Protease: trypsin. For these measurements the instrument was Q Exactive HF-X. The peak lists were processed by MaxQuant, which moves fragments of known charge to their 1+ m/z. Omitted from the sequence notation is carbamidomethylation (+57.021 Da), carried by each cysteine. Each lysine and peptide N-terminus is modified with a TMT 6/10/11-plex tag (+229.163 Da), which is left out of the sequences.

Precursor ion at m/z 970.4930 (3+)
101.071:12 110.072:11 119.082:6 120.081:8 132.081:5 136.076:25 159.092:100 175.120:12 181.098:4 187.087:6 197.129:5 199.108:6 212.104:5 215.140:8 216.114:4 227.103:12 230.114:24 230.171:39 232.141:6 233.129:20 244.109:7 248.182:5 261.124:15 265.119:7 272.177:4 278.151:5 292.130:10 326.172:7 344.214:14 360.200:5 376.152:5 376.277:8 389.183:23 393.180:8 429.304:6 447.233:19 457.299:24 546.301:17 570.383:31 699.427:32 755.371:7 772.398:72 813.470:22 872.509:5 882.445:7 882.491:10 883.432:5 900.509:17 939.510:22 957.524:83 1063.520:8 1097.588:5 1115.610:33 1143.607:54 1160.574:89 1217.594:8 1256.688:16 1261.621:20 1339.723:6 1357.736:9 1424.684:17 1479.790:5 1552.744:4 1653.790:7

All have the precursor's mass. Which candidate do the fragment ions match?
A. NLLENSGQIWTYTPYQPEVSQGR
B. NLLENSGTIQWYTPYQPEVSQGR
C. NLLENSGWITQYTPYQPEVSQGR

Answer: C

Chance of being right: 99%
Marked peaks: 101.071 = immonium Q, 136.076 = immonium Y, 159.092 = immonium W, 175.120 = y(1), 181.098 = int. TP-H2O, 197.129 = int. IT-H2O, 199.108 = int. TP, 212.104 = int. TQ-H2O, 215.140 = int. IT, 216.114 = int. GW-CO, 227.103 = int. PE, 230.114 = int. TQ, 230.171 = tag ion, 232.141 = y(2), 233.129 = int. PY-CO, 244.109 = int. GW, 261.124 = int. PY, 265.119 = int. YT, 292.130 = int. QY, 326.172 = int. PEV, 344.214 = b(1), 360.200 = y(3), 389.183 = int. PYQ, 393.180 = int. TQY, 429.304 = a(2), 447.233 = y(4), 457.299 = b(2), 546.301 = y(5), 570.383 = b(3), 699.427 = b(4), 755.371 = y(7)-NH3, 772.398 = y(7), 813.470 = b(5), 872.509 = a(6), 882.445 = y(8)-H2O, 882.491 = b(6)-H2O, 883.432 = y(8)-NH3, 900.509 = b(6), 939.510 = b(7)-H2O, 957.524 = b(7), 1063.520 = y(9), 1115.610 = a(8), 1143.607 = b(8), 1160.574 = y(10), 1256.688 = b(9), 1261.621 = y(11), 1339.723 = b(10)-H2O, 1357.736 = b(10), 1424.684 = y(12), 1552.744 = y(13), 1653.790 = y(14)